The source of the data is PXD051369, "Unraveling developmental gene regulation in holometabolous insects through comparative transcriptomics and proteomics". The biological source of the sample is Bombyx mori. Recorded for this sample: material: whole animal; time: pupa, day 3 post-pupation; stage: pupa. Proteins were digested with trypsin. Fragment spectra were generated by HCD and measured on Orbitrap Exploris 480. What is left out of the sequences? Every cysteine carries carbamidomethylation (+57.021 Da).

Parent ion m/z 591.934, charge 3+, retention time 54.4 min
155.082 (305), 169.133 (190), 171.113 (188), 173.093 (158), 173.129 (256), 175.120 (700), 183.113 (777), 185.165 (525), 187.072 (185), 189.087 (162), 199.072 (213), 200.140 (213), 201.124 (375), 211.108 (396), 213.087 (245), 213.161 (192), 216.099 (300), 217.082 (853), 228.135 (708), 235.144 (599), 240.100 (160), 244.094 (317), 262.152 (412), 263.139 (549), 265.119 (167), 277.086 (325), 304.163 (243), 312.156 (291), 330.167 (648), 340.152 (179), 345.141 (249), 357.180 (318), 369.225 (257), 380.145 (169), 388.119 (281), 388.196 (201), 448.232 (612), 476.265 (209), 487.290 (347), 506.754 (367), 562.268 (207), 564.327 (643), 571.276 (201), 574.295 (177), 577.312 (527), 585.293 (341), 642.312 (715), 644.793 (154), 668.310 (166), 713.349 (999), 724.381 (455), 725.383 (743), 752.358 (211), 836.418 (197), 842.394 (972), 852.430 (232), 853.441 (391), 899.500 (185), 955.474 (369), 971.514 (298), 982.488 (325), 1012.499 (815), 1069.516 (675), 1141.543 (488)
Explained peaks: 175.120 [y1 +R], 262.152 [y2 +S], 448.232 [y3 +W], 585.293 [y4 +H], 642.312 [y5 +G], 713.349 [y6 +A], 842.394 [y7 +E], 955.474 [y8 +L], 1012.499 [y9 +G], 506.754 [y9^2], 1141.543 [y10 +E], 571.276 [y10^2], 644.793 [y11^2 +M(+15.99)], 228.135 [b2 +LN], 357.180 [b3 +E], 562.268 [y10-H2O^2], 211.108 [b2-NH3], 340.152 [b3-NH3], 200.140 [a2]
Putative peptide: LNEEM(+15.99)EGLEAGHWSR
Confidence: very high, 99%
Competing matches: none
Chemical formula: C74H112N22O27S; Bonds covered: 13 of 14; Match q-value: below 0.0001; Organism: Bombyx mori; Precursor neutral mass: 1772.780 Da; Residues whose order the peaks leave open: L1-N2